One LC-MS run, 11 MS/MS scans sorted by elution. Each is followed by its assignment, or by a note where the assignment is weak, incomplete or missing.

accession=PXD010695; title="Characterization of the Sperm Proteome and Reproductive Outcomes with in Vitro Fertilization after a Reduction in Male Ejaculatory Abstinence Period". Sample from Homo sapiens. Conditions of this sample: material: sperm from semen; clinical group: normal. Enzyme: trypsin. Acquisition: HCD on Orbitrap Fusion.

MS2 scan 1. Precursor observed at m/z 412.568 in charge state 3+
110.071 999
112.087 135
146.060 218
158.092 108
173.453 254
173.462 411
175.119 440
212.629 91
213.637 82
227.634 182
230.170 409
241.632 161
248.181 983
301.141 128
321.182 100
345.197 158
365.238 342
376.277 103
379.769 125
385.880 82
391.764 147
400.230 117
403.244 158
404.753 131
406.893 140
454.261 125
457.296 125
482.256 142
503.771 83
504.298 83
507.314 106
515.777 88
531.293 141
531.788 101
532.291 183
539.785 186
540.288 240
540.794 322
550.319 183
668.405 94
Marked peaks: none made
Best hit: unidentified
Measured neutral mass: 1234.682 Da

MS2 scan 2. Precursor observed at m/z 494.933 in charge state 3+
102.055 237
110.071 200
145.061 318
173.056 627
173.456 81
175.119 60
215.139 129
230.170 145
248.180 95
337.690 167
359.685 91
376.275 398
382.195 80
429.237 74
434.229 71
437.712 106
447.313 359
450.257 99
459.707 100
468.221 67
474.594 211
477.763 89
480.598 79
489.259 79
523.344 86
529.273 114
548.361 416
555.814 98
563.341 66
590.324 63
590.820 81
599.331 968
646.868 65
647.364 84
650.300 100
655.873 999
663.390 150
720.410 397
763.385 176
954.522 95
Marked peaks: none made
Best hit: no reliable match
Measured neutral mass: 1481.777 Da

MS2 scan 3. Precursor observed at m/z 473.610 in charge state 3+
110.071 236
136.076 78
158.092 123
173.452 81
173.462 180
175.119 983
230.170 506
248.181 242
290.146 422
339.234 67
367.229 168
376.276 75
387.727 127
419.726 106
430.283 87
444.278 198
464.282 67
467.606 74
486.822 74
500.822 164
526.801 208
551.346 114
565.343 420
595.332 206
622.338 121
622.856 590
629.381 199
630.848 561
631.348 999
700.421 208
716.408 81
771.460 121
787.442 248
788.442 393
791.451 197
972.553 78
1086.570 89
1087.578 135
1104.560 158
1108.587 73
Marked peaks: [(175.12, "y1"), (290.15, "y2"), (526.80, "y6^2+"), (367.23, "b1"), (444.28, "b3^2+"), (500.82, "b4^2+"), (565.34, "b5^2+"), (622.86, "b6^2+"), (158.09, "y1-17"), (339.23, "a1"), (467.61, "precursor-18^3+"), (110.07, "imm. H"), (136.08, "imm. Y"), (230.17, "whole tag")]
Best hit: [+229.1629]-HYK[+229.1629]IEDR, secure, 99%
Formula: C58[13C]8H105N15[15N]2O17 | Calculated mass: 1417.8083 Da | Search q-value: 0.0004 | Measured neutral mass: 1417.808 Da | Stretches of unproven order: Y2-K3

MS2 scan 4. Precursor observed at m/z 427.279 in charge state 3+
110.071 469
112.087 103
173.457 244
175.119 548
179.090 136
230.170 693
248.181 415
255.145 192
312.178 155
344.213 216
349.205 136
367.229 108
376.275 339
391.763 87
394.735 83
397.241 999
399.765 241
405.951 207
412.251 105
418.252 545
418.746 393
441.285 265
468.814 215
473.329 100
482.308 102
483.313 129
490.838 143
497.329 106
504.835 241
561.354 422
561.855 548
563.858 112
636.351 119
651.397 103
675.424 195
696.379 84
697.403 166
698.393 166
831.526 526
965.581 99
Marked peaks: [(175.12, "y1"), (482.31, "y4"), (468.81, "y6^2+"), (344.21, "b1"), (399.77, "b3^2+"), (504.84, "b5^2+"), (255.15, "y2-17"), (112.09, "imm. R-17"), (230.17, "whole tag")]
Best hit: [+229.1629]-NPK[+229.1629]PLPR, uncertain, 60%
Measured neutral mass: 1278.815 Da

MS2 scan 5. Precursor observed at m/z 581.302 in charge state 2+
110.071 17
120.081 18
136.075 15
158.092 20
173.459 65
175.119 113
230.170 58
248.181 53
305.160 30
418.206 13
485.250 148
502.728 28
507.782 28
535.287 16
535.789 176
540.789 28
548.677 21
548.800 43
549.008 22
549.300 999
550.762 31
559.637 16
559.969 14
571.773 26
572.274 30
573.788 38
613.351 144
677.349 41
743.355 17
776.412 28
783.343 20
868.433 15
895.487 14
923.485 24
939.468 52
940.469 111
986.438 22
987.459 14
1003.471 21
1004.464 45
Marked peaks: none made
Best hit: no peptide assigned
Measured neutral mass: 1160.589 Da

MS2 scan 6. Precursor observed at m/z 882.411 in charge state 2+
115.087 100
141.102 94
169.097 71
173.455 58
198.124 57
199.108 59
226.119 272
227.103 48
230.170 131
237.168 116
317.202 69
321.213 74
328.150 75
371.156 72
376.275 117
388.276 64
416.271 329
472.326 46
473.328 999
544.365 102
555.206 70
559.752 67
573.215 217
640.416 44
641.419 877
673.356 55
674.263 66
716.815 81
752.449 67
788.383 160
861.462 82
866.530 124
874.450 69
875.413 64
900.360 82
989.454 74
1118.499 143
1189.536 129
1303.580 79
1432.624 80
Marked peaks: none made
Best hit: no peptide assigned
Measured neutral mass: 1762.807 Da

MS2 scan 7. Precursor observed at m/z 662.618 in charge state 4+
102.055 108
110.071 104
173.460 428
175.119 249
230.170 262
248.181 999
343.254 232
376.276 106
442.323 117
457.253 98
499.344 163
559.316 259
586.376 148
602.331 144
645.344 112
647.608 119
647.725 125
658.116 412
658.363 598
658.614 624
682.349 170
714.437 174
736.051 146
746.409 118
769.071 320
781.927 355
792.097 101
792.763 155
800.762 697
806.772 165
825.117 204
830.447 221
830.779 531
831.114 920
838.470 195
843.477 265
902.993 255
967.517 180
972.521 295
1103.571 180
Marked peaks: none made
Best hit: not identified
Measured neutral mass: 2646.443 Da

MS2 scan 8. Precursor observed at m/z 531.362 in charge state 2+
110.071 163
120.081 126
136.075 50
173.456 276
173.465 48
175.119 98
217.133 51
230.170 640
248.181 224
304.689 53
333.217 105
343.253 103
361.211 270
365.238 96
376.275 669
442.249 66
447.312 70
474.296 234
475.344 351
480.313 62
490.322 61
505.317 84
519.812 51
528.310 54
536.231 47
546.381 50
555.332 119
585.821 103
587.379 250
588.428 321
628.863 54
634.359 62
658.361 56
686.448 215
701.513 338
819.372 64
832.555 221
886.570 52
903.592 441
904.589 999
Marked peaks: none made
Best hit: no peptide assigned
Measured neutral mass: 1060.709 Da

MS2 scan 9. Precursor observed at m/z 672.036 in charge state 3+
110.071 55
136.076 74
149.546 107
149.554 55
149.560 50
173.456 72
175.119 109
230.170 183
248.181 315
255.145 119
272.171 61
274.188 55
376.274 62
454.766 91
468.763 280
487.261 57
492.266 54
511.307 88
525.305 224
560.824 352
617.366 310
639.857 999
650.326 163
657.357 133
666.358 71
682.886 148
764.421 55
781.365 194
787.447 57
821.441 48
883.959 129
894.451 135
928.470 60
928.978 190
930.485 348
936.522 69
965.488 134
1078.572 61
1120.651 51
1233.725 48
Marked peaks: [(376.27, "y1"), (936.52, "y7"), (468.76, "y7^2+"), (525.31, "y8^2+"), (560.82, "y9^2+"), (894.45, "b6"), (965.49, "b7"), (1078.57, "b8"), (666.36, "precursor-17^3+"), (110.07, "imm. H"), (230.17, "whole tag")]
Best hit: [+229.1629]-DSPHLDAITATESAK[+229.1629], uncertain, 45%
Measured neutral mass: 2013.086 Da

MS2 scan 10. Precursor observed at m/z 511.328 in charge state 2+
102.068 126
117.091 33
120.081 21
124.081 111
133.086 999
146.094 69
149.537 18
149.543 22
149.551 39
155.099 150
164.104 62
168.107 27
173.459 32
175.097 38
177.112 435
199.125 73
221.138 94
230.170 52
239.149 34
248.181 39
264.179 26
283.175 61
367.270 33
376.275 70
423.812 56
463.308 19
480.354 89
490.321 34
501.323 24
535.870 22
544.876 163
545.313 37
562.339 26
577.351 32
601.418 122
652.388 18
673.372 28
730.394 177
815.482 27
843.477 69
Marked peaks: none made
Best hit: not identified
Measured neutral mass: 1020.641 Da

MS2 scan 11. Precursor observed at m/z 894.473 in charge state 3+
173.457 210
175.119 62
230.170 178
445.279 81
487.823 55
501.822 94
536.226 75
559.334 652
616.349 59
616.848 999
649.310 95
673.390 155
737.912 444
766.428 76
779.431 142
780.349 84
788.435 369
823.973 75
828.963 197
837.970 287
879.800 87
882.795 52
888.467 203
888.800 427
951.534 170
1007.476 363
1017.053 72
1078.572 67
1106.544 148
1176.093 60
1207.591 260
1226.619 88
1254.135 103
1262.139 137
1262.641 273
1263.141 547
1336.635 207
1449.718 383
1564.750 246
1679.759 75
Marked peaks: [(175.12, "y1"), (536.23, "y4"), (649.31, "y5"), (780.35, "y6"), (1007.48, "y8"), (1106.54, "y9"), (1207.59, "y10"), (1336.64, "y11"), (1449.72, "y12"), (1564.75, "y13"), (1679.76, "y14"), (1176.09, "y18^2+"), (445.28, "b4^2+"), (501.82, "b5^2+"), (559.33, "b6^2+"), (616.85, "b7^2+"), (673.39, "b8^2+"), (737.91, "b9^2+"), (788.44, "b10^2+"), (837.97, "b11^2+"), (951.53, "b13^2+"), (1017.05, "b14^2+"), (779.43, "b10-18^2+"), (828.96, "b11-18^2+"), (888.47, "precursor-18^3+"), (888.80, "precursor-17^3+"), (230.17, "whole tag")]
Best hit: [+229.1629]-TSNK[+229.1629]IDDIETVINMLC[+57.0215]NSR, secure, 99%
Formula: C106[13C]8H195N29[15N]2O38S2 | Calculated mass: 2680.3930 Da | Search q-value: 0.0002 | Measured neutral mass: 2680.397 Da | Stretches of unproven order: S2-K4, I12-N13, C16-S18